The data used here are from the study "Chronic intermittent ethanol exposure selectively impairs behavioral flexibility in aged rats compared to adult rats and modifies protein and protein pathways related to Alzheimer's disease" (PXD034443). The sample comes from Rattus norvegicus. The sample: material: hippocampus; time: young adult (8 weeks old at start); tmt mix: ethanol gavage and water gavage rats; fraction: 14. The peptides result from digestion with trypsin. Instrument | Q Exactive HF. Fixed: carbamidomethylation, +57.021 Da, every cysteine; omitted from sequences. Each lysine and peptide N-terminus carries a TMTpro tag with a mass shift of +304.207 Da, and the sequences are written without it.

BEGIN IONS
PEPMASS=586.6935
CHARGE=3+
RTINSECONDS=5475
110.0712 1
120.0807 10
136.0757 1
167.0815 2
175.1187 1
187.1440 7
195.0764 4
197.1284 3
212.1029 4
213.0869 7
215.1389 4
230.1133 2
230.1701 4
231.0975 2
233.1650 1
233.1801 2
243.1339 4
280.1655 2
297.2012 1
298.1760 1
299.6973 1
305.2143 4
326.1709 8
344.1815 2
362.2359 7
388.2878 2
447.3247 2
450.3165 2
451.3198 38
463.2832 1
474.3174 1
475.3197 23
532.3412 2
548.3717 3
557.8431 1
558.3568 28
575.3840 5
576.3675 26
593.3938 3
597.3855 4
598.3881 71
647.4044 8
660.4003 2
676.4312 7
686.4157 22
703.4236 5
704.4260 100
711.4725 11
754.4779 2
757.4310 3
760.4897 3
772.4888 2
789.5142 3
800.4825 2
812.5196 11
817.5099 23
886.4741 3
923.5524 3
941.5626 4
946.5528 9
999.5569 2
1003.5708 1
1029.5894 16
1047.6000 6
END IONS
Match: GLTQIETLFK [very high]
Modifications: only the fixed ones
Formula: C69[13C]14H138N14[15N]4O22
Calculated monoisotopic mass: 1757.0584 Da
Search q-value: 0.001
From protein: Creatine kinase B-type (Ckb, P07335)
Location: 256-265
Peptide ends: one end was not made by the enzyme
Order not fixed by the main ion series: none
Fragment annotation: y1 = 451.3198, y2 = 598.3881, y2^2+ = 299.6973, y3 = 711.4725, y4 = 812.5196, y5 = 941.5626, b1 = 362.2359, b2 = 475.3197, b3 = 576.3675, b4 = 704.4260, b5 = 817.5099, b6 = 946.5528, b7 = 1047.6000, y5-H2O = 923.5524, b3-H2O = 558.3568, b4-H2O = 686.4157, b5-NH3 = 800.4825, b7-H2O = 1029.5894, a2 = 447.3247, a3 = 548.3717, a4 = 676.4312, a5 = 789.5142, int(LT-CO) = 187.1440, int(LT-H2O) = 197.1284, int(TQ-H2O) = 212.1029, int(ET-H2O) = 213.0869, int(LT) = 215.1389, int(TQ) = 230.1133, int(ET) = 231.0975, int(IE) = 243.1339, int(IET-H2O) = 326.1709, int(IET) = 344.1815, imm. F = 120.0807, cleaved tag = 305.2143